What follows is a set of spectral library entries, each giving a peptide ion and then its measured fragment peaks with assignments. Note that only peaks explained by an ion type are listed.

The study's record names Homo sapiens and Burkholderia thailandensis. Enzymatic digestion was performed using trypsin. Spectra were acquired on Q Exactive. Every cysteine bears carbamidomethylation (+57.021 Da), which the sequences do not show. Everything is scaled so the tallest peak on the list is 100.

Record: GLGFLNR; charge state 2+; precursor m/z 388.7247
• 112.09 -- 2 "immonium R-NH3"
• 120.08 -- 10 "immonium F"
• 143.12 -- 99 "a_2+"
• 158.09 -- 2 "y_1-NH3+"
• 171.11 -- 24 "b_2+"
• 175.12 -- 11 "y_1+"
• 177.10 -- 10 "internal-GF-CO"
• 205.10 -- 4 "internal-GF"
• 228.13 -- 7 "b_3+"
• 272.14 -- 7 "y_2-NH3+"
• 289.16 -- 7 "y_2+"
• 318.18 -- 2 "internal-LGF"
• 379.72 -- 8 "parent-H2O++"
• 385.22 -- 3 "y_3-NH3+"
• 402.25 -- 24 "y_3+"
• 549.32 -- 10 "y_4+"
• 589.31 -- 5 "y_5-NH3+"
• 606.34 -- 100 "y_5+"
Confidence: 99%

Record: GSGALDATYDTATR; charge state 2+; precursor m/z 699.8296
• 127.05 -- 5 "b_2-H2O+"
• 136.08 -- 4 "immonium Y"
• 145.06 -- 6 "b_2+"
• 157.13 -- 10 "internal-AL-CO"
• 175.12 -- 9 "y_1+"
• 184.07 -- 29 "b_3-H2O+"
• 185.13 -- 9 "internal-AL"
• 202.08 -- 19 "b_3+"
• 216.10 -- 4 "internal-SGA"
• 229.12 -- 5 "internal-LD"
• 242.15 -- 6 "internal-GAL"
• 245.12 -- 37 "a_4+"
• 255.11 -- 8 "b_4-H2O+"
• 273.12 -- 43 "b_4+"
• 276.17 -- 3 "y_2+"
• 300.15 -- 4 "internal-ALD"
• 347.20 -- 5 "y_3+"
• 357.17 -- 3 "internal-GALD"
• 358.21 -- 19 "a_5+"
• 368.19 -- 11 "b_5-H2O+"
• 386.20 -- 9 "b_5+"
• 448.25 -- 27 "y_4+"
• 483.22 -- 7 "b_6-H2O+"
• 501.23 -- 3 "b_6+"
• 554.26 -- 6 "b_7-H2O+"
• 554.77 -- 3 "y_10-H2O++"
• 563.28 -- 17 "y_5+"
• 691.32 -- 4 "parent-NH3++"
• 726.34 -- 35 "y_6+"
• 827.39 -- 58 "y_7+"
• 880.41 -- 5 "y_8-H2O+"
• 898.43 -- 52 "y_8+"
• 995.44 -- 8 "y_9-H2O+"
• 996.43 -- 6 "y_9-NH3+"
• 1013.46 -- 100 "y_9+"
• 1123.50 -- 10 "b_12+"
• 1126.54 -- 41 "y_10+"
Confidence: 99%

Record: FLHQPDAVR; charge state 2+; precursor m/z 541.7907
• 101.07 -- 8 "immonium Q"
• 110.07 -- 77 "immonium H"
• 112.09 -- 8 "immonium R-NH3"
• 120.08 -- 36 "immonium F"
• 175.12 -- 44 "y_1+"
• 233.16 -- 16 "a_2+"
• 345.22 -- 30 "y_3+"
• 380.21 -- 13 "b_3-H2O+"
• 398.22 -- 41 "b_3+"
• 411.71 -- 60 "y_7++"
• 526.28 -- 10 "b_4+"
• 557.31 -- 100 "y_5+"
• 668.34 -- 16 "y_6-NH3+"
• 685.36 -- 33 "y_6+"
• 822.42 -- 25 "y_7+"
Confidence: 98%

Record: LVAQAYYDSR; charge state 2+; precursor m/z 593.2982
• 101.07 -- 6 "immonium Q"
• 136.08 -- 19 "immonium Y"
• 143.12 -- 23 "internal-VA-CO"
• 158.09 -- 5 "y_1-NH3+"
• 171.11 -- 27 "internal-VA"
• 175.12 -- 13 "y_1+"
• 185.16 -- 100 "a_2+"
• 200.10 -- 30 "internal-AQ"
• 213.16 -- 58 "b_2+"
• 262.15 -- 67 "y_2+"
• 271.14 -- 13 "internal-AQA"
• 284.20 -- 11 "b_3+"
• 442.70 -- 5 "y_7-H2O++"
• 540.24 -- 16 "y_4+"
• 703.30 -- 34 "y_5+"
• 774.34 -- 74 "y_6+"
• 885.37 -- 11 "y_7-NH3+"
• 902.41 -- 25 "y_7+"
• 973.44 -- 88 "y_8+"
• 1072.50 -- 7 "y_9+"
Confidence: 99%

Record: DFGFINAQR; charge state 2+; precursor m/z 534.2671
• 101.07 -- 1 "immonium Q"
• 112.09 -- 1 "immonium R-NH3"
• 120.08 -- 39 "immonium F"
• 158.09 -- 2 "y_1-NH3+"
• 175.12 -- 12 "y_1+"
• 177.10 -- 7 "internal-FG-CO"
• 186.09 -- 1 "internal-NA"
• 205.10 -- 5 "internal-FG"
• 228.13 -- 2 "internal-IN"
• 233.17 -- 3 "internal-FI-CO"
• 235.11 -- 100 "a_2+"
• 261.16 -- 1 "internal-FI"
• 263.10 -- 30 "b_2+"
• 286.15 -- 3 "y_2-NH3+"
• 299.17 -- 1 "internal-INA"
• 302.11 -- 1 "b_3-H2O+"
• 303.18 -- 4 "y_2+"
• 318.18 -- 1 "internal-GFI"
• 320.12 -- 30 "b_3+"
• 352.16 -- 1 "internal-FGF"
• 357.19 -- 2 "y_3-NH3+"
• 374.21 -- 7 "y_3+"
• 439.20 -- 4 "a_4+"
• 467.19 -- 4 "b_4+"
• 471.23 -- 5 "y_4-NH3+"
• 488.26 -- 35 "y_4+"
• 584.32 -- 2 "y_5-NH3+"
• 601.34 -- 48 "y_5+"
• 748.41 -- 15 "y_6+"
• 788.41 -- 3 "y_7-NH3+"
• 805.43 -- 66 "y_7+"
Confidence: 99%

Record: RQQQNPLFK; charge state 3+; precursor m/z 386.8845
• 101.07 -- 94 "immonium Q"
• 112.09 -- 34 "immonium R-NH3"
• 120.08 -- 74 "immonium F"
• 129.10 -- 100 "y_1-H2O+"
• 130.09 -- 31 "y_1-NH3+"
• 147.11 -- 55 "y_1+"
• 207.12 -- 29 "b_3++"
• 252.66 -- 52 "y_4++"
• 268.14 -- 36 "b_2-NH3+"
• 285.17 -- 86 "b_2+"
• 294.18 -- 86 "y_2+"
• 380.88 -- 24 "parent-H2O+++"
• 407.27 -- 30 "y_3+"
• 413.23 -- 98 "b_3+"
• 504.32 -- 97 "y_4+"
• 523.28 -- 46 "b_4-H2O+"
• 541.28 -- 54 "b_4+"
• 655.33 -- 37 "b_5+"
Confidence: 99%